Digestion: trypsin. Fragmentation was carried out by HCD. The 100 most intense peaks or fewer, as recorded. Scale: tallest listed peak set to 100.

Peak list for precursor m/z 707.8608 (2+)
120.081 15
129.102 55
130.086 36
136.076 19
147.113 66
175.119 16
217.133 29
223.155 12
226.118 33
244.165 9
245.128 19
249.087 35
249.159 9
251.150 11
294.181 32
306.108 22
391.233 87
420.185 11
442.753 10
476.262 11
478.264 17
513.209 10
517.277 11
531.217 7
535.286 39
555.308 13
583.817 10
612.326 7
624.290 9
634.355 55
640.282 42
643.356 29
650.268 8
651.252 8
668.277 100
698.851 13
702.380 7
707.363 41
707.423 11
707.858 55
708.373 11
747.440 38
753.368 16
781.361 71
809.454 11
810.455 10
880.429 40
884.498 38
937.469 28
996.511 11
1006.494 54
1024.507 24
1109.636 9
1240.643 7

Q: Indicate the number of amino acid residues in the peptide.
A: 13 residues in total.

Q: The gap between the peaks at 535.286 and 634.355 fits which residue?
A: The peaks are 99.069 apart, matching valine (V) with residue mass 99.068.

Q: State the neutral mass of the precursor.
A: 1413.707 Da, from (m/z − 1.00728) × 2.

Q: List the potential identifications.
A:
* [+42.0106]-YGGPNHIVGSPFK (99%)

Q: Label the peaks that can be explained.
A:
imm F	120.081
y1-18	129.102
y1-17	130.086
imm Y	136.076
y1	147.113
PF-28 internal	217.133
HI-28 internal	223.155
PF internal	245.128
HI internal	251.150
y2	294.181
y3	391.233
y8^2+	442.753
y4	478.264
b5-18	513.209
y5-18	517.277
b5	531.217
y5	535.286
y6	634.355
a6	640.282
b6-18	650.268
b6-17	651.252
b6	668.277
precursor-18^2+	698.851
precursor^2+	707.858
y7	747.440
a7	753.368
b7	781.361
b8	880.429
y8	884.498

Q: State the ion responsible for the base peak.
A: Ion b6 is the peak at m/z 668.277: the first 6 residues (YGGPNH), charge 1+.

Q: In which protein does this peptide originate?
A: Filamin-B (FLNB, O75369), residues 2456 to 2468.

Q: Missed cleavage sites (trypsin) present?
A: Count: 0.

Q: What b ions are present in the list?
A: b5, b6, b7 and b8.